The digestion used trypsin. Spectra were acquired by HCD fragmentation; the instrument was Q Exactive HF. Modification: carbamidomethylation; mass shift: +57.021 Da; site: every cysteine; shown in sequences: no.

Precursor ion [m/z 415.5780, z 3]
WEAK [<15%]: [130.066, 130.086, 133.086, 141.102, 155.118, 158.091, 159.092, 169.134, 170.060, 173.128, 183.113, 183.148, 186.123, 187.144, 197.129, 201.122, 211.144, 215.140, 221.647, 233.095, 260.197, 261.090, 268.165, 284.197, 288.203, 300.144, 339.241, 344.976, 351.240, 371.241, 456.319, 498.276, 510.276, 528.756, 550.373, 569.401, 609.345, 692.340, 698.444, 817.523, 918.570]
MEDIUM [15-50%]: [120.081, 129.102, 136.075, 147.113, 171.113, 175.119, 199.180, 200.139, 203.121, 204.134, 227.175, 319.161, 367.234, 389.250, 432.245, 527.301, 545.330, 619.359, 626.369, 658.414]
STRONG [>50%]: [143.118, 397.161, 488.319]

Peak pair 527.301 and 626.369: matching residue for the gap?
Between the peaks lies a gap of 99.068, matching valine (V), for which the residue mass is 99.068.

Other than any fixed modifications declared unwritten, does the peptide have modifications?
None to report.

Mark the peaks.
158.091 [y1-NH3], 175.119 [y1], 186.123 [y3-H2O++], 268.165 [int(PIG)], 288.203 [y2], 367.234 [int(PIGV)], 371.241 [y3-H2O], 389.250 [y3], 488.319 [y4], 498.276 [int(PIGVM)], 510.276 [b5-NH3], 527.301 [b5], 609.345 [b6-NH3], 619.359 [y5], 626.369 [b6]

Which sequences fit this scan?
1) KMPIGVMVTLR: very strong

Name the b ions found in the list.
b5 and b6.

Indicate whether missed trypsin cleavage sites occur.
1 left uncut: after K1.

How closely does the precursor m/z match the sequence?
Using the theoretical m/z of 415.5788, one obtains an error of -1.8 ppm.